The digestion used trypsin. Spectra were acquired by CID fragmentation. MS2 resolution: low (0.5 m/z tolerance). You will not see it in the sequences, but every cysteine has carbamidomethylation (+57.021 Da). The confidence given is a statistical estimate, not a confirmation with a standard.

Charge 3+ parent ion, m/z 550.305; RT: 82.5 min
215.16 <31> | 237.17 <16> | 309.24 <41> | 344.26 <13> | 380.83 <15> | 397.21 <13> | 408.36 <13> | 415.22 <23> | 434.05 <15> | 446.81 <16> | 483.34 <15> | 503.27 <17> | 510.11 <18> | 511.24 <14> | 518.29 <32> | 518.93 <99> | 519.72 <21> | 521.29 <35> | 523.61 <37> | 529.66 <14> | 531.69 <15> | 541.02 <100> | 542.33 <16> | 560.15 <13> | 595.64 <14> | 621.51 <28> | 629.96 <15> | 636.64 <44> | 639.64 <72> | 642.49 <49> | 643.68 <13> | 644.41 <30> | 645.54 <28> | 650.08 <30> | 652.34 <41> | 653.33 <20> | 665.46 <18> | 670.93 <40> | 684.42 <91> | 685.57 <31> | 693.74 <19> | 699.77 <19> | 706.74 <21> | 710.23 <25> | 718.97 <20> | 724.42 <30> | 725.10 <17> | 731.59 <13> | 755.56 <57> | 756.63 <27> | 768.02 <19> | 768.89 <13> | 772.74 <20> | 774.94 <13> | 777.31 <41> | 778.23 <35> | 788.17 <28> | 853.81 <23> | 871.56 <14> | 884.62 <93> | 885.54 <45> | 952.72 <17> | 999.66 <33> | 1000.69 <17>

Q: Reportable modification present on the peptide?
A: Yes, the peptide bears a heavy SILAC label on K16.

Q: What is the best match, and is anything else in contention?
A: VIDSTGALNLQEVPGK(+8.01) [0.99]

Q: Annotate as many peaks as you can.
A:
y3 309.24
b4-H2O 397.21
y4 408.36
b4 415.22
y8(2+) 446.81
y9(2+) 503.27
b12(2+) 621.51
b7 644.41
y6 665.46
b13(2+) 670.93
y14(2+) 718.97
b9 871.56